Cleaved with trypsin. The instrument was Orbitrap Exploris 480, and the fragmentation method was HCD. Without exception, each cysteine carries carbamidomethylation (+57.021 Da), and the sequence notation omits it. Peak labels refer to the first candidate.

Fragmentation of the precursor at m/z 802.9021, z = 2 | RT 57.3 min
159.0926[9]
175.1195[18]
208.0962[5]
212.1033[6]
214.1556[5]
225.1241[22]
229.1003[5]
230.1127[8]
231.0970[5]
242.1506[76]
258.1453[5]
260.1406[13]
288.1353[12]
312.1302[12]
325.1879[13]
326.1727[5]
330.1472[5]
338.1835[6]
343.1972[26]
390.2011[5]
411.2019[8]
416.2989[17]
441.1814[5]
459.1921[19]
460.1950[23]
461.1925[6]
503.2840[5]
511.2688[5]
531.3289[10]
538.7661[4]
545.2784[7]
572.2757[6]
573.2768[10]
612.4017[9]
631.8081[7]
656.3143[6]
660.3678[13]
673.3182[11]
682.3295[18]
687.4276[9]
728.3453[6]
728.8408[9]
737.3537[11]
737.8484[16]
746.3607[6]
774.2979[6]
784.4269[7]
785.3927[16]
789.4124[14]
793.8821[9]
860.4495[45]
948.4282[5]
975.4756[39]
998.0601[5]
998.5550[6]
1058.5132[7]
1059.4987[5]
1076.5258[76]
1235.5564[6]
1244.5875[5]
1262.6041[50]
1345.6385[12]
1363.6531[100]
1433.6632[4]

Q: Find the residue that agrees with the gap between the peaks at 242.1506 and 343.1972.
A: For a gap of 101.0466, the match is threonine (T), with residue mass 101.0477.

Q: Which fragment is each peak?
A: 159.0926: immonium W | 212.1033: int(QT-H2O) | 214.1556: a2+ | 225.1241: b2-NH3+ | 230.1127: int(QT) | 242.1506: b2+ | 260.1406: int(TW-CO) | 288.1353: int(TW) | 325.1879: b3-H2O+ | 326.1727: b3-NH3+ | 343.1972: b3+ | 416.2989: y3+ | 511.2688: b4-H2O+ | 531.3289: y4+ | 538.7661: y9++ | 631.8081: y10++ | 660.3678: y5+ | 673.3182: y11-H2O++ | 682.3295: y11++ | 737.3537: y12-H2O++ | 737.8484: y12-NH3++ | 746.3607: y12++ | 789.4124: y6+ | 860.4495: y7+ | 975.4756: y8+ | 1058.5132: y9-H2O+ | 1059.4987: y9-NH3+ | 1076.5258: y9+ | 1244.5875: y10-H2O+ | 1262.6041: y10+ | 1345.6385: y11-H2O+ | 1363.6531: y11+

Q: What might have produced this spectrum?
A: IQTWTDAEEDRLK
Confidence in the match: very strong

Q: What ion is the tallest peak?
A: Assignment for m/z 1363.6531: y11+, i.e. the last 11 residues (TWTDAEEDRLK), charge 1+.

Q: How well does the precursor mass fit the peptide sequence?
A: Expected m/z 802.8994; deviation +3.4 ppm.

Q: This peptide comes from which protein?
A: Hemolin (A0A8R2QR76), residues 848 to 860 (other genes whose proteins hold it: 3).

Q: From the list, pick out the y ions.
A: y3, y4, y5, y6, y7, y8, y9, y10, y11 and y12.